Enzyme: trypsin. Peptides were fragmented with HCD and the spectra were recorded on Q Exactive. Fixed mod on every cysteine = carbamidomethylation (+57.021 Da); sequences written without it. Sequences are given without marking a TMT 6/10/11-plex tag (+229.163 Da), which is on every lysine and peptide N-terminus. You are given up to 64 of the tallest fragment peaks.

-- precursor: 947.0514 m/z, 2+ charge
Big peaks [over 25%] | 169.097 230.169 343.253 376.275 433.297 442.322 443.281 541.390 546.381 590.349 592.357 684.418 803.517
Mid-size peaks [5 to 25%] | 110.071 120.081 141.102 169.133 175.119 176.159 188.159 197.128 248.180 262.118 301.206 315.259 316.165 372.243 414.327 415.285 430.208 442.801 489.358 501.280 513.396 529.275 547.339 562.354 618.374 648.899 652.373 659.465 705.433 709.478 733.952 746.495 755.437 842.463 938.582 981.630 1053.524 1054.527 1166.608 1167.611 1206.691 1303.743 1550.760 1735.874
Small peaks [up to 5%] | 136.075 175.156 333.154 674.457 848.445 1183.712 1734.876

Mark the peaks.
376.275 y1 +K, 489.358 y2 +I, 705.433 y4 +SE, 1206.691 y9, 1303.743 y10 +P, 652.373 y10^2, 301.206 b1 +A, 372.243 b2 +A, 443.281 b3 +A, 590.349 b4 +F, 415.285 a3, 562.354 a4, 120.081 immonium F, 230.169 cleaved tag

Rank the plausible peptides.
1. AAAFPPGFSISEIK (secure)

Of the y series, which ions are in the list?
y1, y2, y4, y9 and y10.

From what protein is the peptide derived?
Ribosome production factor 1 (RPF1, Q9H9Y2), residues 45 to 58.

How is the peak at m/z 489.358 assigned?
The ion at m/z 489.358 is y2, corresponding to the last 2 residues (IK), charge 1+.